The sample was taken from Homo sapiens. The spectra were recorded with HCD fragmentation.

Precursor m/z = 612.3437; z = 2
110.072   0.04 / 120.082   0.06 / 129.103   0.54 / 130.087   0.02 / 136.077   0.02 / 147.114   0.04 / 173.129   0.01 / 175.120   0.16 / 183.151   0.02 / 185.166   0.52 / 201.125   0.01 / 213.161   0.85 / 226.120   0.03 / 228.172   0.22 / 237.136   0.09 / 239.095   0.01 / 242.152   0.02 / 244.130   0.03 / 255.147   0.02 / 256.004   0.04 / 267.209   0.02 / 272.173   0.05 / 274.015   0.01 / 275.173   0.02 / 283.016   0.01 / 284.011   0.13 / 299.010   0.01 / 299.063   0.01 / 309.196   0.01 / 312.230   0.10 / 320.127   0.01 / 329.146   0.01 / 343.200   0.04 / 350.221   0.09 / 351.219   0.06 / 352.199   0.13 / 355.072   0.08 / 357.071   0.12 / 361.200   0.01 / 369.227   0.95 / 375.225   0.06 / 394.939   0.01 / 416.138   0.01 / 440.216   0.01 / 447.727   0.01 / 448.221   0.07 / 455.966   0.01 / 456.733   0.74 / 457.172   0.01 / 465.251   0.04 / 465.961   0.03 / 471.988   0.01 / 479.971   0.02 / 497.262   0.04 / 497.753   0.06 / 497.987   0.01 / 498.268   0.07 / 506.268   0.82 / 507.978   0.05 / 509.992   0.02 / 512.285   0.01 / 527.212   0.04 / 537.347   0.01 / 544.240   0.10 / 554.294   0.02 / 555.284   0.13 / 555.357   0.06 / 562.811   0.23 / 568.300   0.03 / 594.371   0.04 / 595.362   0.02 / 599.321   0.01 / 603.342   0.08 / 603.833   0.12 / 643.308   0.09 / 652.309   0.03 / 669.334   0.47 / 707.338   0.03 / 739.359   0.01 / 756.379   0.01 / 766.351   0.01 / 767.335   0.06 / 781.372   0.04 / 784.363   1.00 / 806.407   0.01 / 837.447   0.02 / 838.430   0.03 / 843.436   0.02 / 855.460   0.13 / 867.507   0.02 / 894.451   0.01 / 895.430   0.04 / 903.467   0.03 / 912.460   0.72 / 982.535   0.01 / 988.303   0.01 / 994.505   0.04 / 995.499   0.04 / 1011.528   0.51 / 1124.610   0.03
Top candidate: VLVKDNGEPPR
ID confidence: secure
PTMs: none
Elemental formula: C53H90N16O17
Mass error: +4.8 ppm
Backbone bonds with an ion: 9 of 10
Neutral mass: 1222.673 Da
Order taken from the database: N6-G7
Fragment ions: 175.120 -> y1 | 272.173 -> y2 | 369.227 -> y3 | 498.268 -> y4 | 669.334 -> y6 | 784.363 -> y7 | 912.460 -> y8 | 456.733 -> y8²⁺ | 1011.528 -> y9 | 506.268 -> y9²⁺ | 1124.610 -> y10 | 562.811 -> y10²⁺ | 213.161 -> b2 | 312.230 -> b3 | 555.357 -> b5 | 855.460 -> b8 | 255.147 -> y2-NH3 | 351.219 -> y3-H2O | 352.199 -> y3-NH3 | 652.309 -> y6-NH3 | 766.351 -> y7-H2O | 767.335 -> y7-NH3 | 894.451 -> y8-H2O | 895.430 -> y8-NH3 | 447.727 -> y8-H2O²⁺ | 448.221 -> y8-NH3²⁺ | 994.505 -> y9-NH3 | 497.262 -> y9-H2O²⁺ | 497.753 -> y9-NH3²⁺ | 554.294 -> y10-NH3²⁺ | 537.347 -> b5-H2O | 837.447 -> b8-H2O | 838.430 -> b8-NH3 | 185.166 -> a2 | 603.342 -> prec-H2O²⁺ | 603.833 -> prec-NH3²⁺ | 228.172 -> int VK | 244.130 -> int KD | 343.200 -> int VKD